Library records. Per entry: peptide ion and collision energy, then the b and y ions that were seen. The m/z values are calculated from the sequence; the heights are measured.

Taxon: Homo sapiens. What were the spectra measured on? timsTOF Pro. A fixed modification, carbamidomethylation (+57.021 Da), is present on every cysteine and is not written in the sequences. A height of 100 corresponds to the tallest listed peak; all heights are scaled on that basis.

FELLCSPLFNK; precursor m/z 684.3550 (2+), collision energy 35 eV
277.118  44 [b2] / 390.202  37 [b3] / 408.224  100 [y3] / 503.286  28 [b4] / 521.308  68 [y4] / 618.361  57 [y5]
705.393  42 [y6] / 847.402  33 [b7] / 865.424  72 [y7] / 978.508  69 [y8] / 1091.592  17 [y9] / 1107.554  46 [b9]

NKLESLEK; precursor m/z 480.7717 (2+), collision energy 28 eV
276.155  75 [y2] / 356.229  55 [b3] / 389.239  46 [y3] / 476.271  100 [y4] / 605.314  60 [y5] / 685.388  49 [b6]
718.398  55 [y6] / 814.430  40 [b7] / 846.493  73 [y7]

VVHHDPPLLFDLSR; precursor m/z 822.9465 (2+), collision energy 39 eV
336.203  47 [b3] / 473.262  69 [b4] / 588.289  76 [b5] / 637.330  47 [y5] / 750.414  49 [y6] / 895.478  45 [b8]
1008.562  48 [b9] / 1057.604  100 [y9] / 1309.690  37 [y11]

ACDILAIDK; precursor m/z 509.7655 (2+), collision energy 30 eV
262.140  41 [y2] / 347.102  59 [b3] / 446.261  100 [y4] / 460.186  87 [b4] / 559.345  66 [y5] / 573.270  52 [b5]
672.429  58 [y6] / 787.456  48 [y7]

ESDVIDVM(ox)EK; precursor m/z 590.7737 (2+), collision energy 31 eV
332.109  69 [b3] / 522.259  100 [y4] / 637.286  67 [y5] / 750.370  60 [y6] / 758.357  89 [b7] / 964.466  56 [y8]

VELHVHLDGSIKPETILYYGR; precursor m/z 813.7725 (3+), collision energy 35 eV
395.204  39 [y3] / 479.261  25 [b4] / 544.280  100 [b10(2+)] / 556.293  80 [y9(2+)] / 558.267  75 [y4] / 578.330  34 [b5]
664.870  58 [b12(2+)] / 671.351  49 [y5] / 715.389  40 [b6] / 720.398  53 [y12(2+)] / 748.909  42 [y13(2+)] / 784.435  58 [y6]
828.473  55 [b7] / 862.965  69 [y15(2+)] / 884.983  62 [b16(2+)] / 885.483  49 [y7] / 931.494  61 [y16(2+)] / 943.500  20 [b8]
981.028  35 [y17(2+)] / 1000.521  62 [b9] / 1014.525  64 [y8] / 1023.057  81 [b18(2+)] / 1087.553  43 [b10] / 1106.100  64 [y19(2+)]
1111.578  85 [y9] / 1200.637  23 [b11] / 1239.673  56 [y10]

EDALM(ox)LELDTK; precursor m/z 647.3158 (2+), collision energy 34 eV
245.077  26 [b2] / 248.160  44 [y2] / 316.114  33 [b3] / 363.187  36 [y3] / 429.198  22 [b4] / 476.271  5 [y4]
576.233  18 [b5] / 605.314  48 [y5] / 718.398  100 [y6] / 818.360  32 [b7] / 865.434  93 [y7] / 978.518  21 [y8]
1049.555  10 [y9] / 1164.582  12 [y10]

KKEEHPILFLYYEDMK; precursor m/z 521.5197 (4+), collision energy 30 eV
375.201  97 [b6(2+)] / 393.180  29 [y3] / 488.285  65 [b8(2+)] / 522.223  37 [y4] / 561.819  73 [b9(2+)] / 618.361  100 [b10(2+)]
652.341  100 [b5] / 685.286  48 [y5] / 749.394  57 [b6] / 848.349  26 [y6] / 862.478  48 [b7] / 975.562  17 [b8]
1122.631  14 [b9]